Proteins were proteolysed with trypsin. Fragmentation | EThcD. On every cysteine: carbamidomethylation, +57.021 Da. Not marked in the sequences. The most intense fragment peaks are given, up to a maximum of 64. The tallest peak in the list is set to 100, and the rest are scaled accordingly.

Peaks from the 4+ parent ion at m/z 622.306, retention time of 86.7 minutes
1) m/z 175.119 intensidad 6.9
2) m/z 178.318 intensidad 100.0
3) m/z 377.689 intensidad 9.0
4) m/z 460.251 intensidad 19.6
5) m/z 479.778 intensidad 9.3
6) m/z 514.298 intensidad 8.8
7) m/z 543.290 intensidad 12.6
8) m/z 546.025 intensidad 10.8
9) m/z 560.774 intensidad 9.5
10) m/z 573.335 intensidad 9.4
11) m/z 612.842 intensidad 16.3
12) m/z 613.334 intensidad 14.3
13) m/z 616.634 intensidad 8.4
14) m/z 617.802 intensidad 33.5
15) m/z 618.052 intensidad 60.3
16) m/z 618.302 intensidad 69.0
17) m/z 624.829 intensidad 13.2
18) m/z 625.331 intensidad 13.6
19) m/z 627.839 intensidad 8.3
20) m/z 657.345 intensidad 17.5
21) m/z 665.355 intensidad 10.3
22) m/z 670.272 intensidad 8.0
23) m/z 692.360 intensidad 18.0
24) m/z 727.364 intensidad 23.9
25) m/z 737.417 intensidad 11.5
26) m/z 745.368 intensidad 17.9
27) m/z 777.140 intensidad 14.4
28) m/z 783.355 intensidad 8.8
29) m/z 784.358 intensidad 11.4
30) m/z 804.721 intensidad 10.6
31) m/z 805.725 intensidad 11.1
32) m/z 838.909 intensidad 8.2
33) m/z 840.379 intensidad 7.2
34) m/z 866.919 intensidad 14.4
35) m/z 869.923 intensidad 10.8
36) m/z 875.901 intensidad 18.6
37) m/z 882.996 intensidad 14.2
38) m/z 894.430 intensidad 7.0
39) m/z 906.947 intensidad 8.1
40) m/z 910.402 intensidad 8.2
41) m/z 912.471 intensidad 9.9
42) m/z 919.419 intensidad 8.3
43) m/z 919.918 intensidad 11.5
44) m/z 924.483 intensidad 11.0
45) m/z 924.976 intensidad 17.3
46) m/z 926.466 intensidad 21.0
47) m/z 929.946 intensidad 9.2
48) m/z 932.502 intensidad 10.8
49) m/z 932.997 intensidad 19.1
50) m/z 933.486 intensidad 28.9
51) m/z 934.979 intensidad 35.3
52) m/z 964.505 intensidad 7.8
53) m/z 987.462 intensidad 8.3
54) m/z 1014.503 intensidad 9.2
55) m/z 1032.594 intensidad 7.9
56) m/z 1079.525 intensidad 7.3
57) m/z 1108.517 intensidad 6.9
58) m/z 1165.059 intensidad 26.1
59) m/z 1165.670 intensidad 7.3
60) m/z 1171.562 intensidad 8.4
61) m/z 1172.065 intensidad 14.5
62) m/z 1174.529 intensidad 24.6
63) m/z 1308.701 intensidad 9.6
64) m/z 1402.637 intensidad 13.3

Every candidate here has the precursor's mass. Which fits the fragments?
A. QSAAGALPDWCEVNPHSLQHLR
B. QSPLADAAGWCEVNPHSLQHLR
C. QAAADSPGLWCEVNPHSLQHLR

QSPLADAAGWCEVNPHSLQHLR (B). Match counts for b, y, c and z ions: 14 for A, 20 for B and 14 for C.

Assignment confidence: 0.99
Fragment matches: 175.119 (y1), 514.298 (c5), 543.290 (z9(2+)), 617.802 (prec-H2O(4+)), 618.052 (prec-NH3(4+)), 618.302 (prec-NH3(4+) iso1), 657.345 (z11(2+)), 665.355 (y11(2+)), 737.417 (z6), 745.368 (y12(2+)), 866.919 (y14(2+)), 875.901 (c16(2+)), 894.430 (z15(2+)), 919.419 (c17(2+)), 919.918 (c17(2+) iso1), 929.946 (z16(2+)), 987.462 (z17(2+)), 1014.503 (c10), 1079.525 (z19(2+)), 1108.517 (c20(2+)), 1165.059 (c21(2+)), 1171.562 (z21(2+)), 1172.065 (z21(2+) iso1), 1174.529 (c11), 1402.637 (c13)